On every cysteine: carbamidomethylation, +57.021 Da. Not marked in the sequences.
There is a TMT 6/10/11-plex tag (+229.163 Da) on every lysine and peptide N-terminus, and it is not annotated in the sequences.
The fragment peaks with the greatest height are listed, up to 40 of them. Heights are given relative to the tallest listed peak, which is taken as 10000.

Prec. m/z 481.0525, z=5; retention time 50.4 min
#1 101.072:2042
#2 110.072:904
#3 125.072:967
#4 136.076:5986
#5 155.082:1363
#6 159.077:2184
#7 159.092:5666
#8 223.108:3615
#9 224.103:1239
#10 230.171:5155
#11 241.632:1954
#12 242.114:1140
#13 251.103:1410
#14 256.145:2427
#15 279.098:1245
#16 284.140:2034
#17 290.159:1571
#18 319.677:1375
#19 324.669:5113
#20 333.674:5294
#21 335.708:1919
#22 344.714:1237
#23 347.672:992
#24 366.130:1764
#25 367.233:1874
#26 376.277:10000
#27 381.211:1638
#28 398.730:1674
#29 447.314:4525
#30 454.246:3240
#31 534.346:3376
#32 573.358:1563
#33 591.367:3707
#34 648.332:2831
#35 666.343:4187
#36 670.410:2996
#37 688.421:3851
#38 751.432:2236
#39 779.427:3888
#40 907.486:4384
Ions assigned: y1 = 376.277, y2 = 447.314, y3 = 534.346, y4 = 591.367, y5 = 688.421, y5(2+) = 344.714, b1 = 367.233, b2(2+) = 241.632, b3(2+) = 290.159, b4 = 666.343, b4(2+) = 333.674, b5 = 779.427, b6 = 907.486, b6(2+) = 454.246, y4-H2O = 573.358, y5-H2O = 670.410, y5-H2O(2+) = 335.708, b4-H2O = 648.332, b4-H2O(2+) = 324.669, b5-H2O(2+) = 381.211, a5 = 751.432, int(PG) = 155.082, int(SA) = 159.077, int(SY-CO) = 223.108, int(PGS-H2O) = 224.103, int(PGS) = 242.114, int(SY) = 251.103, int(PW-CO) = 256.145, int(YD) = 279.098, int(PW) = 284.140, int(SYD) = 366.130, imm Q = 101.072, imm H = 110.072, imm Y = 136.076, imm W = 159.092, cleaved tag = 230.171
Suggested sequence: HDPSLQPWSASYDPGSAK
Est. probability: 0.99
Elemental formula: C102[13C]8H163N25[15N]2O33; Precursor mass error: +6.0 ppm; Matched intensity: 96%; Bond coverage: 11 of 17; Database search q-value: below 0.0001; Taxon: Mus musculus

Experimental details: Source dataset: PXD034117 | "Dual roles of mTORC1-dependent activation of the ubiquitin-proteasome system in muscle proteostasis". Sampled organism(s): Mus musculus. Experimental condition: material: skeletal muscle. The sample was digested using trypsin. Recorded on Q Exactive HF.